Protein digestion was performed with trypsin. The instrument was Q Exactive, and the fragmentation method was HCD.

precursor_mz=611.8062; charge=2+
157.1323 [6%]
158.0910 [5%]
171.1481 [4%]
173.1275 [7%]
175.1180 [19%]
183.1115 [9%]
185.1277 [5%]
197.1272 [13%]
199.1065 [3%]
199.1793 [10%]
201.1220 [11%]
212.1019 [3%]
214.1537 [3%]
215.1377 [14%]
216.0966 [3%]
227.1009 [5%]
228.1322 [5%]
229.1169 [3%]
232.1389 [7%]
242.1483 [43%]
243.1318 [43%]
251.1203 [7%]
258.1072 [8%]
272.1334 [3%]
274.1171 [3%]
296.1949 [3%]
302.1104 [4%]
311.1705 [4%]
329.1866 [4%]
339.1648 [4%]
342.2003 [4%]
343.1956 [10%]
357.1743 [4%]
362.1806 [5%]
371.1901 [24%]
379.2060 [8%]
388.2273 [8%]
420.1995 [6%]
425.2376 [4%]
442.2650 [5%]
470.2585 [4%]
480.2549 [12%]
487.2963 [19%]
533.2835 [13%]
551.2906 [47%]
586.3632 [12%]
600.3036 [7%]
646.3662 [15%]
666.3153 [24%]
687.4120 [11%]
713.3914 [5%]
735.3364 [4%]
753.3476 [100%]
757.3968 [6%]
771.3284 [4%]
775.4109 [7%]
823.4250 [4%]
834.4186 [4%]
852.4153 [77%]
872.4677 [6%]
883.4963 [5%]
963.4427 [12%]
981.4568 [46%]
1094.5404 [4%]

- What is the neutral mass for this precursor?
  A neutral mass of 1221.598 Da follows from (m/z − 1.00728) × 2.

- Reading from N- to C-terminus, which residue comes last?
  The residue is arginine (R).

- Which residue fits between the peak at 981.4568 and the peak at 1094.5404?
  Gap 113.0836: leucine or isoleucine (L/I), residue mass 113.0841.

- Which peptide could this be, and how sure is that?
  GALEVSDATFGR
How sure: very high, 99%

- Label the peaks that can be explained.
  int(AL-CO) (157.1323), y1-NH3 (158.0910), y1 (175.1180), int(AL) (185.1277), int(EV-CO) (201.1220), a3 (214.1537), int(LE-CO) (215.1377), int(EV) (229.1169), y2 (232.1389), b3 (242.1483), int(LE) (243.1318), int(LEV) (342.2003), a4 (343.1956), y3-NH3 (362.1806), b4 (371.1901), y3 (379.2060), a5 (442.2650), b5 (470.2585), y4 (480.2549), y5-H2O (533.2835), y5 (551.2906), y6 (666.3153), y7-H2O (735.3364), y7 (753.3476), y8 (852.4153), y9-H2O (963.4427), y9 (981.4568), y10 (1094.5404)

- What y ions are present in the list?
  y1, y2, y3, y4, y5, y6, y7, y8, y9 and y10.

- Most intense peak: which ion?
  m/z 753.3476: y7, the last 7 residues (SDATFGR), charge 1+.

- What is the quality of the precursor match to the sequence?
  Theoretical m/z 611.8068; mass error -0.9 ppm.